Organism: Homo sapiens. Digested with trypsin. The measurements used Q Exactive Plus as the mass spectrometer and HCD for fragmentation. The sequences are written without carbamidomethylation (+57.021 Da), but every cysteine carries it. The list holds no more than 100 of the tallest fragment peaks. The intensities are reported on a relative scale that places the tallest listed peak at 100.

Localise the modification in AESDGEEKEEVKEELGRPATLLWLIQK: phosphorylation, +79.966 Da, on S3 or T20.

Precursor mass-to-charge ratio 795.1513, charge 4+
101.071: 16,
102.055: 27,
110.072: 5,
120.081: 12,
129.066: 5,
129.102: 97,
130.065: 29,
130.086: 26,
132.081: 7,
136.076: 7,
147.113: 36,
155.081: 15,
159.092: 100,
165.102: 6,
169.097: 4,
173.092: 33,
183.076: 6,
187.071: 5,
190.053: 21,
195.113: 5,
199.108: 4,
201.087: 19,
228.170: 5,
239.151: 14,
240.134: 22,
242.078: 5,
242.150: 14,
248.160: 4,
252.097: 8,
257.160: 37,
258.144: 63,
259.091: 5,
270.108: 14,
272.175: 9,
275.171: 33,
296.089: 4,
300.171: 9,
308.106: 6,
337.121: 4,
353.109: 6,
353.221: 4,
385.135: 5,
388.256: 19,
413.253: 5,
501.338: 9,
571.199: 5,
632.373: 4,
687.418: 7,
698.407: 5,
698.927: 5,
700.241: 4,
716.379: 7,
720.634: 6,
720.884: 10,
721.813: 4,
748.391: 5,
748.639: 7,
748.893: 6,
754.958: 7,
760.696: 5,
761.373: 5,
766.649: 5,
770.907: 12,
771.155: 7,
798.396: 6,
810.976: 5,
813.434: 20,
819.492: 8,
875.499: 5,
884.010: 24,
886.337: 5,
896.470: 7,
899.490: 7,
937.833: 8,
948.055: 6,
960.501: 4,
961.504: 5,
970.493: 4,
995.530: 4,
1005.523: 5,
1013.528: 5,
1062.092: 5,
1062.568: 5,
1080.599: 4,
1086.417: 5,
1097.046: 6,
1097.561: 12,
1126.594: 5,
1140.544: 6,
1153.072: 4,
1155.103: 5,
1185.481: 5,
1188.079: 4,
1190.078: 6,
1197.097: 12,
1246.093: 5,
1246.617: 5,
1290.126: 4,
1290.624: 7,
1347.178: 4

Evidence: y14^2 at 819.492, y15^2 at 884.010 and y16^2 at 948.055. Fits S3. Does not fit T20. The peptide is AES[Phospho]DGEEKEEVKEELGRPATLLWLIQK, with the modification on S3.

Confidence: near certain
Assigned peaks:
ion	m/z
y1	147.113
y2	275.171
y3	388.256
y4	501.338
y5	687.418
y14^2	819.492
y15^2	884.010
y16^2	948.055
y16^3	632.373
b2	201.087
b22^2	1246.093
y1-H2O	129.102
y1-NH3	130.086
y2-H2O	257.160
y2-NH3	258.144
y14-NH3^2	810.976
y15-NH3^2	875.499
b2-H2O	183.076
b3-H3PO4	270.108
b4-H3PO4	385.135
b6-H3PO4	571.199
b7-H3PO4	700.241
b10-H3PO4	1086.417
b11-H3PO4	1185.481
b13-H3PO4^2	721.813
b21-H3PO4^2	1140.544
b22-H3PO4^2	1197.097
b23-H3PO4^2	1290.126
a2	173.092
PA internal	169.097
GE internal	187.071
VK internal	228.170
IQ internal	242.150
EE internal	259.091
LW-CO internal	272.175
LW internal	300.171
LLW internal	413.253
imm(Q)	101.071
imm(E)	102.055
imm(W)	159.092
b23-H3PO4^2 iso1	1290.624